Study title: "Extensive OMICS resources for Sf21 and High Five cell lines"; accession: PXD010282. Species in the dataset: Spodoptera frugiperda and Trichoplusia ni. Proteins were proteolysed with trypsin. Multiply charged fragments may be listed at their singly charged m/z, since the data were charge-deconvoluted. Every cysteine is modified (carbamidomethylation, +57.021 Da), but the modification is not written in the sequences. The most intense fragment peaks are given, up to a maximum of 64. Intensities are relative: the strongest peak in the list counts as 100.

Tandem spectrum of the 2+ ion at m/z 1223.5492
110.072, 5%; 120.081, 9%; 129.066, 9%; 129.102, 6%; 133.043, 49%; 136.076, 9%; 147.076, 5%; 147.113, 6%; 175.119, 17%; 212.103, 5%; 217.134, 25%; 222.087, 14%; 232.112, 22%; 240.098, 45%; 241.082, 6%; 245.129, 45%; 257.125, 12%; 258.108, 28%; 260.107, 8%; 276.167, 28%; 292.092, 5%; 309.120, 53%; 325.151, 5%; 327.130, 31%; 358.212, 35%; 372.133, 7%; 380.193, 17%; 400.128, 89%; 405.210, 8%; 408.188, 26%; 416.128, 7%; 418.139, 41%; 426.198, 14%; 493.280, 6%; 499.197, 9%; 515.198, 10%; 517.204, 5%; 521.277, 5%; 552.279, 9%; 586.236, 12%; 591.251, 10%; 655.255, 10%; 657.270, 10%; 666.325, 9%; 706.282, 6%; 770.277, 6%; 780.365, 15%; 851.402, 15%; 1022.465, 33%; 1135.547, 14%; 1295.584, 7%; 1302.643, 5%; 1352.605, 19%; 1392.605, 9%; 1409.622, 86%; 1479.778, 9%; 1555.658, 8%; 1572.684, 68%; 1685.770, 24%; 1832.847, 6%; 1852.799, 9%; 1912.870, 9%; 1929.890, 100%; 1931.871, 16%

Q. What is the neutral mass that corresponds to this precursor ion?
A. Multiplying (m/z − 1.00728) by 2 gives a neutral mass of 2445.084 Da.

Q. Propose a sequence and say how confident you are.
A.
1. EQCVPFLYGGCLGNANNFETR - 99%

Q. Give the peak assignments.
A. y17 = 1929.890; b3-H2O = 400.128; y13 = 1409.622; y14 = 1572.684; imm. C(cam) = 133.043; internal PF = 245.129; b2-H2O = 240.098; b3 = 418.139; internal PFL = 358.212; y9 = 1022.465; y2 = 276.167; b2 = 258.108; internal PF-CO = 217.134; y15 = 1685.770; internal CV-CO = 232.112; y12 = 1352.605; y1 = 175.119; y7 = 851.402; y6 = 780.365; y10 = 1135.547; y13-NH3 = 1392.605; b4-H2O = 499.197; imm. Y = 136.076; y17-NH3 = 1912.870; y4 = 552.279; imm. F = 120.081; y5 = 666.325; internal CV = 260.107; y3 = 405.210; y14-NH3 = 1555.658; y11 = 1295.584; y16 = 1832.847; b2-NH3 = 241.082; internal PFLY = 521.277; b4 = 517.204

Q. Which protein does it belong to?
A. Hemolin (LOC118275461, A0A9R0EXC1, Spodoptera frugiperda), residues 1927 to 1947; the same sequence is also encoded elsewhere (other genes: 1).

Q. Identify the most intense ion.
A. At m/z 1929.890 the ion is y17, which denotes the last 17 residues (PFLYGGCLGNANNFETR), charge 1+.

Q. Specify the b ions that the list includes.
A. b2, b3 and b4.